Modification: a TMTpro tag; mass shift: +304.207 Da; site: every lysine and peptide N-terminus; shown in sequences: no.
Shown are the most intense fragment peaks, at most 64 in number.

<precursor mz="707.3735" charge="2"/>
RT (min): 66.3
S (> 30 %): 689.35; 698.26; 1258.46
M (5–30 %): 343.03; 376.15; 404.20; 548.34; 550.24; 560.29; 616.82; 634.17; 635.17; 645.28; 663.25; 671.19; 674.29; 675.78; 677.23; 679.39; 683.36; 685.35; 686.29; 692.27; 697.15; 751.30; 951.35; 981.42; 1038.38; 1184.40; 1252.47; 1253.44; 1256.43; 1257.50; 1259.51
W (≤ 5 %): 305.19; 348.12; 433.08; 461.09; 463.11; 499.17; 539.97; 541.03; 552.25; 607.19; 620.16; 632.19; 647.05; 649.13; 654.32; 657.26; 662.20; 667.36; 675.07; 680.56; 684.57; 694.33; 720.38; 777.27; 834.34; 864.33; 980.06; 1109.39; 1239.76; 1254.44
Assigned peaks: y5+ = 433.08; y8+ +GGF = 694.33; y9+ +G = 751.30; y10+ +L = 864.33; y11+ +S = 951.35; y12+ +S = 1038.38; b2+ +AS = 463.11; b3+ +S = 550.24; b4+ +L = 663.25; b5+ +G = 720.38; b6+ +G = 777.27; b7+ +G = 834.34; b8+ +F = 981.42; y7-NH3+ = 620.16; y8-NH3+ = 677.23; b4-H2O+ = 645.28; a1+ = 348.12; a5+ = 692.27; b1+ or y4+ = 376.15; prec-H2O++ = 698.26
Sequence: ASSLGGGFGGGSR
Match probability: 99%
Alternative assignments: n/a
Mods: only the fixed ones
Elemental formula: C53[13C]7H97N17[15N]2O20
Calculated monoisotopic mass: 1412.7333 Da
Error: -0.6 ppm
Bond coverage: 8 of 12
Protein match: Keratin, type I cytoskeletal 9 (KRT9, P35527)
Protein positions: 83-95
Taxon: Homo sapiens
Observed mass: 1412.732 Da
Peptide ends: one end was not made by the enzyme

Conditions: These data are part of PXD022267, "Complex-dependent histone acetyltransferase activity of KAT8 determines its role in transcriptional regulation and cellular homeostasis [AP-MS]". The biological source of the sample is Homo sapiens. Sample details: strain: THP-1; material: cells, anti-FLAG immunoprecipitate; treatment: anti-FLAG pull-down; mixed bait: parental, FLAG-KANSL2, FLAG-KANSL3, FLAG-KAT8. The digesting enzyme was trypsin. Recorded with CID fragmentation (instrument: Orbitrap Fusion Lumos). Fragment m/z values are accurate only to about 0.5.